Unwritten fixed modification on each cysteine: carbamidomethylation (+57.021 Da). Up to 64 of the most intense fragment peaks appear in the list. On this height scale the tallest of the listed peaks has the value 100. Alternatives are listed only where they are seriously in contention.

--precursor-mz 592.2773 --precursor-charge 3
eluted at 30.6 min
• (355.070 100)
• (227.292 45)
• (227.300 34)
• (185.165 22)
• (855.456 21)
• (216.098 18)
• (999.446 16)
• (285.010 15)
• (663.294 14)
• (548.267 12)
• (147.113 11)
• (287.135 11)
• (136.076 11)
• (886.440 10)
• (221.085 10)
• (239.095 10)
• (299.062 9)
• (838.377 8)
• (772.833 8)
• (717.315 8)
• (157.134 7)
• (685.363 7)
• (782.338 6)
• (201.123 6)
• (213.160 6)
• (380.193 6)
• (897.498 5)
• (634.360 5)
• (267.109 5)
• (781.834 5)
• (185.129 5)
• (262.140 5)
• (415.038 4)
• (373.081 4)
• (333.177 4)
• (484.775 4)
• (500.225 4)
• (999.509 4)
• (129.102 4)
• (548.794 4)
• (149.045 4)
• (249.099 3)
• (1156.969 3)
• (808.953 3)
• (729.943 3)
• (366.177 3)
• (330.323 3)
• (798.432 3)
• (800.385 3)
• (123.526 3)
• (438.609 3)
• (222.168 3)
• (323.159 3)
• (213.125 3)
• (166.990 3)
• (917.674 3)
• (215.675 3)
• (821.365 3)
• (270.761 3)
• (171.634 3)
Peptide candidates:
1. VIEH[Oxidation]IM[Oxidation]EDLDTNADK (leaning)
Fragment annotation: 147.113 y1 | 262.140 y2 | 333.177 y3 | 548.267 y5 | 663.294 y6 | 717.315 y12++ | 781.834 y13++ | 838.377 y14++ | 213.160 b2 | 999.446 b8 | 500.225 b8++ | 129.102 y1-H2O | 772.833 y13-H2O++ | 185.165 a2 | 287.135 internal TNA | 782.338 y13++ 13C

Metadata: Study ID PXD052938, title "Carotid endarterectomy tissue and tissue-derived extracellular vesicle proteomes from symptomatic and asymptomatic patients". The sample under study is from Homo sapiens. Digest: trypsin. Mass spectrometer Orbitrap Exploris 480, fragmentation HCD.